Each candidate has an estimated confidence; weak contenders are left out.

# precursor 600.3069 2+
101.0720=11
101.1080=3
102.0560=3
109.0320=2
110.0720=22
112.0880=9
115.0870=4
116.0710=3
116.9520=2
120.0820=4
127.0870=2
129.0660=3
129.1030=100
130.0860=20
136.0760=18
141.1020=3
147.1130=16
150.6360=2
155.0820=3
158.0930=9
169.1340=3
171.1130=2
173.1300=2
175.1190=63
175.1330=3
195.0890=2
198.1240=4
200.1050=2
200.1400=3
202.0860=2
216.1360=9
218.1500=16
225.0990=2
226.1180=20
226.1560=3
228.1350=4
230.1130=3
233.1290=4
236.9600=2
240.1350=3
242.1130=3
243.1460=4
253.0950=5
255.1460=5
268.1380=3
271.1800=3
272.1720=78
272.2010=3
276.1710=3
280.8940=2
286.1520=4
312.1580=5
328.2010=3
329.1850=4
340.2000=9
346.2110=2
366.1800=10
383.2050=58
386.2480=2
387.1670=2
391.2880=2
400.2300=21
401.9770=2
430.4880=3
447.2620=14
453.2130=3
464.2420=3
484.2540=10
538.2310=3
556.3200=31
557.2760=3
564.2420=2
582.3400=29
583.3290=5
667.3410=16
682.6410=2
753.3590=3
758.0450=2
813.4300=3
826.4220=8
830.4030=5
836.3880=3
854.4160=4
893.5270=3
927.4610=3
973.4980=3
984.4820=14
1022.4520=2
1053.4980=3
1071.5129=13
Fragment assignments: y(1) +K at 147.1130; y(2) +A at 218.1500; y(3) +Q at 346.2110; y(4) +T at 447.2620; y(6) +GY at 667.3410; y(7) +Y at 830.4030; y(8) +P at 927.4610; y(9) +G at 984.4820; y(10) +S at 1071.5129; b(2) +KS at 216.1360; b(7) at 753.3590; b(8) +T at 854.4160; b(10) +QA at 1053.4980; y(1)-H2O at 129.1030; y(1)-NH3 at 130.0860; y(2)-H2O at 200.1400; y(3)-H2O at 328.2010; y(3)-NH3 at 329.1850; b(2)-H2O at 198.1240; b(3)-H2O at 255.1460; b(8)-H2O at 836.3880; a(1) at 101.1080; int(SGP) at 242.1130; imm(Q) at 101.0720; imm(Y) at 136.0760
Peptide: KSGPYGYTQAK
Confidence in the match: near certain, 99%
Precursor mass error: +0.8 ppm; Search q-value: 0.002; Species: Neurospora crassa; Measured neutral mass: 1198.599 Da

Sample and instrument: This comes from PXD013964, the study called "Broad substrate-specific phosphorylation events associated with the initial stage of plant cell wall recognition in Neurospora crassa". Species: Neurospora crassa. Sample conditions: strain: FGSC 2489; genotype: wild type; medium: Vogel's salts, pre-grown on 2% sucrose; treatment: D-galacturonic acid + L-rhamnose; dose: 1 mM each; time: 2 minute. Peptides were produced with trypsin as the protease. Spectrometer: Q Exactive.